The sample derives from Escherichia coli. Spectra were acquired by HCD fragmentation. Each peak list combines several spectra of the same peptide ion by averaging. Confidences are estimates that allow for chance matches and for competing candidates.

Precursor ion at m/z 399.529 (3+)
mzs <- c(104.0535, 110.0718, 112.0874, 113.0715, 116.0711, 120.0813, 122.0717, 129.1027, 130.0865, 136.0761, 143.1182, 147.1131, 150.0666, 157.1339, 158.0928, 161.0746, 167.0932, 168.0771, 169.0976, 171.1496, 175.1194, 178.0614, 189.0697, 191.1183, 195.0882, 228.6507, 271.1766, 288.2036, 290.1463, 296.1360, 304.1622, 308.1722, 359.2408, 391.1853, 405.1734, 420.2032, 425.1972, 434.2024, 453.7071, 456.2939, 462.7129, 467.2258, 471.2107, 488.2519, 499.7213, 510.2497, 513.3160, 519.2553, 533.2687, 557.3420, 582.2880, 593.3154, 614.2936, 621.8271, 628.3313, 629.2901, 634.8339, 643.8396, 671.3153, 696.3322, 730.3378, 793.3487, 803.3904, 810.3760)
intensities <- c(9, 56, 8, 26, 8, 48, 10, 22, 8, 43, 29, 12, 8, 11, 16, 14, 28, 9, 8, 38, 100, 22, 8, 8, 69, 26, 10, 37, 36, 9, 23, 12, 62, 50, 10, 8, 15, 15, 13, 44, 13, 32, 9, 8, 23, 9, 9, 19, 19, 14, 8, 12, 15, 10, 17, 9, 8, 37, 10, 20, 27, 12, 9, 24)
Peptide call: VVGMNYKDDR (confidence 99%)
Mods: none; Calculated mass: 1195.5656 Da; Matched intensity: 27%; Organism: Escherichia coli
Ions assigned:
104.0535  imm. M
112.0874  imm. R-NH3
136.0761  imm. Y
158.0928  y1-NH3
171.1496  a2
175.1194  y1
290.1463  y2
405.1734  y3
471.2107  y7²⁺
499.7213  y8²⁺
533.2687  y4
696.3322  y5
793.3487  y6-NH3
810.3760  y6